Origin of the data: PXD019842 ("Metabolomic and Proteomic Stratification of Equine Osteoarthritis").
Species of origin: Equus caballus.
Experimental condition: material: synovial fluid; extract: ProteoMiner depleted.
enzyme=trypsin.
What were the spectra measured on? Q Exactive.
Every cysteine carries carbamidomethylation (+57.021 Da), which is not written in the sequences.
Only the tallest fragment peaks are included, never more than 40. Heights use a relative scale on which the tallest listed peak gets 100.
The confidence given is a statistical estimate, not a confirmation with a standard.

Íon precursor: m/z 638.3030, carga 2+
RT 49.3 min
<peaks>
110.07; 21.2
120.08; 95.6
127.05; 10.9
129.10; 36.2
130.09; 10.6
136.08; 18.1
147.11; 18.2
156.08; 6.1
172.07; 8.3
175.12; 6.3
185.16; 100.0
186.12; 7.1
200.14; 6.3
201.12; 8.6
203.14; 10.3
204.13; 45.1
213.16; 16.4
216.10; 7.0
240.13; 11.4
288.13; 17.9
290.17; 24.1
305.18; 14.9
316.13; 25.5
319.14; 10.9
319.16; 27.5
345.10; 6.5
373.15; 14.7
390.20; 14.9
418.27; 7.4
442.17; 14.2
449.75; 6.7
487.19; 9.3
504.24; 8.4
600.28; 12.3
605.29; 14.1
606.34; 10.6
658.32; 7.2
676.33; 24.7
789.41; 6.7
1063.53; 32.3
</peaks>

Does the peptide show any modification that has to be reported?
Yes. Reportable: cyclisation to pyroglutamate on the N-terminus.

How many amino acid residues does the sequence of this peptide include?
The peptide has 13 residues.

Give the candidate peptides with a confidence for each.
(-17.03)-QGFGNIATNADGK - 99%

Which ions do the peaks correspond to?
147.11 = y1; 204.13 = y2; 319.16 = y3; 390.20 = y4; 504.24 = y5; 605.29 = y6; 676.33 = y7; 789.41 = y8; 316.13 = b3; 373.15 = b4; 487.19 = b5; 600.28 = b6; 129.10 = y1-H2O; 130.09 = y1-NH3; 186.12 = y2-H2O; 658.32 = y7-H2O; 288.13 = a3; 172.07 = GN internal; 216.10 = TN internal; 319.14 = FGN internal; 120.08 = imm. F

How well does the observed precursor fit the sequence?
We calculate m/z 638.3018, so the error is +1.8 ppm.

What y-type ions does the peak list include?
y1, y2, y3, y4, y5, y6, y7 and y8.